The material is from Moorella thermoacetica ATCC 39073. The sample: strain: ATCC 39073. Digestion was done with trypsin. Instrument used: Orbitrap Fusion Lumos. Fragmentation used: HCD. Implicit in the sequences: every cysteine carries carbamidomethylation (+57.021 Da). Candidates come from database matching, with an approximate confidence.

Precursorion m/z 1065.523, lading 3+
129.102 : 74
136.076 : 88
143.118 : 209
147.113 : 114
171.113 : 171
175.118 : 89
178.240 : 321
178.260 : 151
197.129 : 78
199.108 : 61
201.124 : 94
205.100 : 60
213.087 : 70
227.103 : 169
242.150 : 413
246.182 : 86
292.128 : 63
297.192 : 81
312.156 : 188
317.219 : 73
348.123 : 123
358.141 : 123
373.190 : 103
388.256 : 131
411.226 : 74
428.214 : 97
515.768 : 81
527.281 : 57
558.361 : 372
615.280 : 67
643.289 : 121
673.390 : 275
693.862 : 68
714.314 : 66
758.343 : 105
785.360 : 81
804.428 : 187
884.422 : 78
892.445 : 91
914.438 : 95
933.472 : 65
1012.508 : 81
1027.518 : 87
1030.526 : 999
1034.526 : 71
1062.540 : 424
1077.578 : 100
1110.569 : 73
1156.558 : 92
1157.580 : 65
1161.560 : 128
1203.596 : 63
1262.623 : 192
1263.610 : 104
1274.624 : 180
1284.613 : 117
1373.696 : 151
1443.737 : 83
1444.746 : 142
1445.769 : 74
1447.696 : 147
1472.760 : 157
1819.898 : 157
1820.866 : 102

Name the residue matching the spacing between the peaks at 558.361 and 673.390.
Observed 115.029, residue mass 115.027, matched to aspartate (D).

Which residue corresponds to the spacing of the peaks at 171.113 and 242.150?
With a residue mass of 71.037, alanine (A) matches the gap of 71.037.

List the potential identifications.
#1 AVAMYQELRPDVVTMDITMPEMDGIAAVK (secure, 99%)

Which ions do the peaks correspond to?
129.102  y1-H2O+
136.076  imm. Y
143.118  a2+
147.113  y1+
171.113  b2+
199.108  internal-PE-CO
201.124  internal-VT
213.087  internal-PD
227.103  internal-PE
242.150  b3+
246.182  y2+
292.128  internal-YQ
312.156  internal-PDV
317.219  y3+
348.123  internal-TMD
358.141  internal-MPE
373.190  b4+
388.256  y4+
411.226  internal-PDVV
515.768  y10++
558.361  y6+
673.390  y7+
804.428  y8+
933.472  y9+
1012.508  y10-H2O+
1030.526  y10+
1062.540  b9+
1161.560  y11+
1262.623  y12+
1274.624  b11+
1373.696  b12+
1472.760  b13+

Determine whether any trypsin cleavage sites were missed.
Missed sites: 0.

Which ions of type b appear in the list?
b2, b3, b4, b9, b11, b12 and b13.

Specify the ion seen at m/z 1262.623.
The signal at m/z 1262.623 is annotated y12+: the last 12 residues (TMPEMDGIAAVK), charge 1+.